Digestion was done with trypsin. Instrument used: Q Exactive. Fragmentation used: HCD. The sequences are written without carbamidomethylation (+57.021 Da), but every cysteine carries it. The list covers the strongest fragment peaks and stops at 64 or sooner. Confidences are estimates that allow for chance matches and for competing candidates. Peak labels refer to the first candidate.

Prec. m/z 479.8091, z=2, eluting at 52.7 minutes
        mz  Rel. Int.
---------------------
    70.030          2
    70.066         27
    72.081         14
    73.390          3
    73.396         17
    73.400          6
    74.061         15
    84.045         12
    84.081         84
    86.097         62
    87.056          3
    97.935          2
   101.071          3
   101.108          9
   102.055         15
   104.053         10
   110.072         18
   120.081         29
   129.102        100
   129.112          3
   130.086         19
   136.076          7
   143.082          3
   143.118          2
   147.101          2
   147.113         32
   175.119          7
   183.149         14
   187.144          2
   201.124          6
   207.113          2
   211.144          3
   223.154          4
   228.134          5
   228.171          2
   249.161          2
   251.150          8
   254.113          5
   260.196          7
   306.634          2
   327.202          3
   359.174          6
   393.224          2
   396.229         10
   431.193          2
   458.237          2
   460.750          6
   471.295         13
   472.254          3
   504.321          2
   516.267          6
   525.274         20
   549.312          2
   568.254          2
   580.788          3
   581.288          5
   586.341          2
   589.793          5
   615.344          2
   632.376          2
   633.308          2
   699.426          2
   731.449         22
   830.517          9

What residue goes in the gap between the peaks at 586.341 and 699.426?
With a residue mass of 113.084, leucine or isoleucine (L/I) matches the gap of 113.085.

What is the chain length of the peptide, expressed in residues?
Residues: 8.

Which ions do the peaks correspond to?
y1 at 147.113 | y2 at 260.196 | y4 at 504.321 | y5 at 632.376 | y6 at 731.449 | y7 at 830.517 | b2 at 228.171 | b5 at 586.341 | b6 at 699.426 | y1-H2O at 129.102 | y1-NH3 at 130.086 | b2-NH3 at 211.144 | a1 at 101.108 | prec-NH3²⁺ at 471.295 | internal VVQ at 327.202 | internal VQM at 359.174 | immonium V at 72.081 | immonium Q-NH3 at 84.045 | immonium K-NH3 at 84.081 | immonium L/I at 86.097 | immonium Q at 101.071 | immonium M at 104.053

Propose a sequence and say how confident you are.
KVVQMLLK (0.99)

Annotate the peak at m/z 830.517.
Assignment for m/z 830.517: y7, i.e. the last 7 residues (VVQMLLK), charge 1+.

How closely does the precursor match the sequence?
From the calculated m/z, 479.8095, an error of -0.9 ppm follows.